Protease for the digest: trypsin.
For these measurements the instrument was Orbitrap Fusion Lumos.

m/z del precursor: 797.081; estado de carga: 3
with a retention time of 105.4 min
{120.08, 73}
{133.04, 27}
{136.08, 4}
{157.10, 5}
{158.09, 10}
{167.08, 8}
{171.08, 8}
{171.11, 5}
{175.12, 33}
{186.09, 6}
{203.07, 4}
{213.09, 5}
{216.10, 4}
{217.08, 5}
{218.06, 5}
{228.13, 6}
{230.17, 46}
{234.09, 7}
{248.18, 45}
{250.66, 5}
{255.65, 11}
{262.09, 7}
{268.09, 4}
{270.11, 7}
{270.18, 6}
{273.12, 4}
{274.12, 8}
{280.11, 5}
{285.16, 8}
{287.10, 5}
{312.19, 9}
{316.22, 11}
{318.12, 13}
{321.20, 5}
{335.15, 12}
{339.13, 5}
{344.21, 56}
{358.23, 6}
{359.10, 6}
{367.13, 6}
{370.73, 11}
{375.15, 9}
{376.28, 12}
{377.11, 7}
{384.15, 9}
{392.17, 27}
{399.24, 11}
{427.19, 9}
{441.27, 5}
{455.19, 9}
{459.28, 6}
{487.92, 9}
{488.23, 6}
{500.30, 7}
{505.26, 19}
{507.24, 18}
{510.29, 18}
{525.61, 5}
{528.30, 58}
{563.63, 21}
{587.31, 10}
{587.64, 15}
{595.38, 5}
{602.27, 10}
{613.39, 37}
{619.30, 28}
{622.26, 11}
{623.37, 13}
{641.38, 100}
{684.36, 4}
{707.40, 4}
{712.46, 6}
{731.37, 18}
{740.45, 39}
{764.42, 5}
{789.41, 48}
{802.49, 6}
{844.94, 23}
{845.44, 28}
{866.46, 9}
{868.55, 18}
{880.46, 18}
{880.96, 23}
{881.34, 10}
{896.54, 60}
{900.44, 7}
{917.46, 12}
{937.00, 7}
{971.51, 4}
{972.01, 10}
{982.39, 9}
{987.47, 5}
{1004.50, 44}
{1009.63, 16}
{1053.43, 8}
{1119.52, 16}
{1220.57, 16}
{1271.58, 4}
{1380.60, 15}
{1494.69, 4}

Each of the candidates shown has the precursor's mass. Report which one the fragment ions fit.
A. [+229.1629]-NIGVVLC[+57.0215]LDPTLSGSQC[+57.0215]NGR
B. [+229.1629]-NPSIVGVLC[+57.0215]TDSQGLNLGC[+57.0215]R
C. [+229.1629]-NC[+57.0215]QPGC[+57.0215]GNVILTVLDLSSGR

[+229.1629]-NPSIVGVLC[+57.0215]TDSQGLNLGC[+57.0215]R, labeled B. The matched b and y ions number 4 for A, 18 for B and 2 for C.

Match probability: 99%
Peaks accounted for: 175.12 = y(1), 335.15 = y(2), 392.17 = y(3), 505.26 = y(4), 619.30 = y(5), 789.41 = y(7), 917.46 = y(8), 1004.50 = y(9), 1119.52 = y(10), 1220.57 = y(11), 1380.60 = y(12), 344.21 = b(1), 441.27 = b(2), 528.30 = b(3), 641.38 = b(4), 740.45 = b(5), 896.54 = b(7), 1009.63 = b(8), 158.09 = y(1)-17, 318.12 = y(2)-17, 375.15 = y(3)-17, 488.23 = y(4)-17, 602.27 = y(5)-17, 900.44 = y(8)-17, 987.47 = y(9)-17, 510.29 = b(3)-18, 623.37 = b(4)-18, 316.22 = a(1), 500.30 = a(3), 613.39 = a(4), 712.46 = a(5), 868.55 = a(7), 157.10 = VG internal, 171.11 = GL internal, 186.09 = QG internal, 203.07 = DS internal, 216.10 = SQ internal, 217.08 = TD internal, 218.06 = GC[+57.0215] internal, 228.13 = LN internal, 234.09 = C[+57.0215]T-28 internal, 262.09 = C[+57.0215]T internal, 270.18 = IVG internal, 273.12 = SQG internal, 274.12 = LC[+57.0215] internal, 285.16 = GLN internal, 359.10 = C[+57.0215]TD-18 internal, 377.11 = C[+57.0215]TD internal, 133.04 = C(cam) immonium, 230.17 = tag ion